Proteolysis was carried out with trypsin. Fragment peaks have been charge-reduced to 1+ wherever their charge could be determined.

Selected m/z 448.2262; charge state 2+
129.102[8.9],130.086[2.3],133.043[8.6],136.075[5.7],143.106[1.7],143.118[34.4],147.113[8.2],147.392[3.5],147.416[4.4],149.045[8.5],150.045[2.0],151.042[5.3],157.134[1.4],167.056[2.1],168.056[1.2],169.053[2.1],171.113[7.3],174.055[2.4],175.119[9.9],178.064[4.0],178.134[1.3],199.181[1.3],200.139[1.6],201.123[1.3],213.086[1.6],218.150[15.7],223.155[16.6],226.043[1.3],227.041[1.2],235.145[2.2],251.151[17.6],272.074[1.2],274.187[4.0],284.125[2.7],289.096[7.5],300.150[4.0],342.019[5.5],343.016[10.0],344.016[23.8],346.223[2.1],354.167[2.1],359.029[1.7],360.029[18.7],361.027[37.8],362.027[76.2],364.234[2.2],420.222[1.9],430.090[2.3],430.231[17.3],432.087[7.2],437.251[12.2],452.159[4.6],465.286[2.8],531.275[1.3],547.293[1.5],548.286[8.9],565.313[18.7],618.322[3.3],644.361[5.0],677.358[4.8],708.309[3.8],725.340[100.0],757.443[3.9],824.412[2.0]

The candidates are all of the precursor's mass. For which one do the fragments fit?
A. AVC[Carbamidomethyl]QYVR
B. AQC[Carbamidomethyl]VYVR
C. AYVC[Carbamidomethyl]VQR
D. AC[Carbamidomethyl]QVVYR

A, i.e. AVC[Carbamidomethyl]QYVR.

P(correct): 99%
Explained peaks: {"133.043": "immonium C(cam)", "136.075": "immonium Y", "143.118": "a2", "171.113": "b2", "175.119": "y1", "274.187": "y2", "420.222": "y3-NH3", "437.251": "y3", "452.159": "C[Carbamidomethyl]QY internal", "548.286": "y4-NH3", "565.313": "y4", "708.309": "y5-NH3", "725.340": "y5", "824.412": "y6"}